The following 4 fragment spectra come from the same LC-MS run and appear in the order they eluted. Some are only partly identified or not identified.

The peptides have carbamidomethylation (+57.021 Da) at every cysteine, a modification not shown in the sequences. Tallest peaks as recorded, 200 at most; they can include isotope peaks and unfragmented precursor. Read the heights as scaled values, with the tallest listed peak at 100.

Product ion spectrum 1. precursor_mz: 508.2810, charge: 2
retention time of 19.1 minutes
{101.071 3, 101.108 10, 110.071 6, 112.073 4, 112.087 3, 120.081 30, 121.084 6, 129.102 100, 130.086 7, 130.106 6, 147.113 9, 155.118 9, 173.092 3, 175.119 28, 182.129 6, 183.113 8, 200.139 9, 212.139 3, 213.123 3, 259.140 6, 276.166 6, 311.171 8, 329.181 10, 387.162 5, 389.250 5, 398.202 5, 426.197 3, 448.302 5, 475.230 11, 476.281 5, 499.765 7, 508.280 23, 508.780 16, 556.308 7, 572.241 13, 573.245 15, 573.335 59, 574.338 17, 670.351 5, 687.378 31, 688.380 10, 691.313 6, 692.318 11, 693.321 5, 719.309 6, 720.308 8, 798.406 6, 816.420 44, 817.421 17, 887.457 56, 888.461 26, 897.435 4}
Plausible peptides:
* KAEAGIAEAR (low)
Fragment matches: [(175.119, "y1+ +R"), (687.378, "y7+"), (816.420, "y8+ +E"), (887.457, "y9+ +A"), (200.139, "b2+ +KA"), (329.181, "b3+ +E"), (670.351, "y7-NH3+"), (798.406, "y8-H2O+"), (182.129, "b2-H2O+"), (183.113, "b2-NH3+"), (311.171, "b3-H2O+"), (101.108, "a1+"), (499.765, "prec-NH3++"), (508.280, "prec++"), (112.087, "imm. R-NH3"), (508.780, "prec++ isotope"), (688.380, "y7+ isotope"), (817.421, "y8+ isotope"), (888.461, "y9+ isotope")]

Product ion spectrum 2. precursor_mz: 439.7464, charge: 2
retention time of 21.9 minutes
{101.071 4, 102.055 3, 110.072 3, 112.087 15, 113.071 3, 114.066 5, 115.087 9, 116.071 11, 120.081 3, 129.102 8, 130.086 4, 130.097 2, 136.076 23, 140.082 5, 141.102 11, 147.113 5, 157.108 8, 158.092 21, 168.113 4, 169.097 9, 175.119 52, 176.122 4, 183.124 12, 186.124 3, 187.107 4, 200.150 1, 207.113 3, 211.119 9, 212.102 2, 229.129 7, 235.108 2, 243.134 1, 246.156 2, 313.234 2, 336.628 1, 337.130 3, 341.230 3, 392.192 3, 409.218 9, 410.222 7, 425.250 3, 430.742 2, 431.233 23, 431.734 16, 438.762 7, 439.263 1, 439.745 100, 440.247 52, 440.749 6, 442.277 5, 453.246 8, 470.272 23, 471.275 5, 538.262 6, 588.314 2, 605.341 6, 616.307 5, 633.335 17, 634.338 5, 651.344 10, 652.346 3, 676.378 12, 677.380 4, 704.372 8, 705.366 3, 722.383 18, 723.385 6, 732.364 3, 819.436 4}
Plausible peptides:
* RAIYEAR (low)
* RAIYAER (very low)
Fragment matches (first sequence): [(175.119, "y1+ +R"), (246.156, "y2+ +A"), (538.262, "y4+ +YE"), (651.344, "y5+ +I"), (722.383, "y6+ +A"), (341.230, "b3+ +RAI"), (633.335, "b5+ +YE"), (704.372, "b6+ +A"), (157.108, "y1-H2O+"), (158.092, "y1-NH3+"), (229.129, "y2-NH3+"), (211.119, "b2-NH3+"), (616.307, "b5-NH3+"), (200.150, "a2+"), (313.234, "a3+"), (605.341, "a5+"), (676.378, "a6+"), (430.742, "prec-H2O++"), (431.233, "prec-NH3++"), (439.745, "prec++"), (102.055, "imm. E"), (112.087, "imm. R-NH3"), (136.076, "imm. Y"), (176.122, "y1+ isotope"), (431.734, "prec-NH3++ isotope"), (440.247, "prec++ isotope"), (440.749, "prec++ 2nd isotope"), (634.338, "b5+ isotope"), (652.346, "y5+ isotope"), (677.380, "a6+ isotope"), (723.385, "y6+ isotope")]

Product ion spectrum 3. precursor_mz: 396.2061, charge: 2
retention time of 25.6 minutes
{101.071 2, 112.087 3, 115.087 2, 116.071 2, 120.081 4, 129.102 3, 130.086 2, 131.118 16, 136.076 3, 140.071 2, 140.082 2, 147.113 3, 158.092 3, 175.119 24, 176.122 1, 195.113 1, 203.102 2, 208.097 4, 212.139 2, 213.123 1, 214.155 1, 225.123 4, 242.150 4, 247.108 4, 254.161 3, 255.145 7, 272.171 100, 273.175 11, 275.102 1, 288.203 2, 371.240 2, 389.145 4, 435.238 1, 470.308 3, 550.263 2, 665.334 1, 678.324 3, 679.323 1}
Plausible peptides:
* LEGGYPR (low)
Fragment matches: [(175.119, "y1+ +R"), (272.171, "y2+ +P"), (435.238, "y3+ +Y"), (678.324, "y6+ +EGG"), (158.092, "y1-NH3+"), (254.161, "y2-H2O+"), (255.145, "y2-NH3+"), (225.123, "b2-H2O+"), (112.087, "imm. R-NH3"), (136.076, "imm. Y"), (176.122, "y1+ isotope"), (273.175, "y2+ isotope"), (679.323, "y6+ isotope")]

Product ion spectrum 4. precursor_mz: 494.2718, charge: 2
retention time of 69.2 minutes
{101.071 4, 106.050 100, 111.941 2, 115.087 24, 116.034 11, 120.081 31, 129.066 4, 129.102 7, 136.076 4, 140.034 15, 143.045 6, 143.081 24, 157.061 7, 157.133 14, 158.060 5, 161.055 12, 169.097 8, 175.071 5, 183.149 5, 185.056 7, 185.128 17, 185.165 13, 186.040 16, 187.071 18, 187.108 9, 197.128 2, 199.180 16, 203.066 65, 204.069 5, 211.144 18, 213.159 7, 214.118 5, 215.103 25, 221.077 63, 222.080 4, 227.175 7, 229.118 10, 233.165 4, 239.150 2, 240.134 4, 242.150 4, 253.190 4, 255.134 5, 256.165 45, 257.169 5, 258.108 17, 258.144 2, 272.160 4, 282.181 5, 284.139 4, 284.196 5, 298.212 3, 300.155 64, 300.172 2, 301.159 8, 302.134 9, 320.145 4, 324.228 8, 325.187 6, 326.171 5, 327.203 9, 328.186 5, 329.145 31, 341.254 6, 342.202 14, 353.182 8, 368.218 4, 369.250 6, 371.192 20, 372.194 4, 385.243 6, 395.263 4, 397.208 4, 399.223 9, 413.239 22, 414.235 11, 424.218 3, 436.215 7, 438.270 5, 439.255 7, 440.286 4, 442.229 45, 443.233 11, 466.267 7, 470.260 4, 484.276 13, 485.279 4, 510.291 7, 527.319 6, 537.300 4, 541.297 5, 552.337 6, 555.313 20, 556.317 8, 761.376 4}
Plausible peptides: unassigned

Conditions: Organism: Synechococcus elongatus PCC 7942 = FACHB-805. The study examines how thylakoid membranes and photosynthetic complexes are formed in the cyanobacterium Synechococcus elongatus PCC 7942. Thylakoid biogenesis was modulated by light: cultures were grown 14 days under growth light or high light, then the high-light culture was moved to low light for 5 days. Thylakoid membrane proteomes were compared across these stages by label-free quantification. Isolated thylakoid membranes digested in-solution with trypsin (Rapigest, ammonium bicarbonate), C18 StageTip desalting; nanoLC-MS/MS on a Q Exactive in data-dependent top-10 mode; label-free quantification in Progenesis QI. Sample details: strain: PCC 7942; material: isolated thylakoid membranes; genotype: wild type; medium: BG11; treatment: growth light (40 µmol photons m-2 s-1); time: 14 days. Digestion protease: trypsin. Measured on Q Exactive.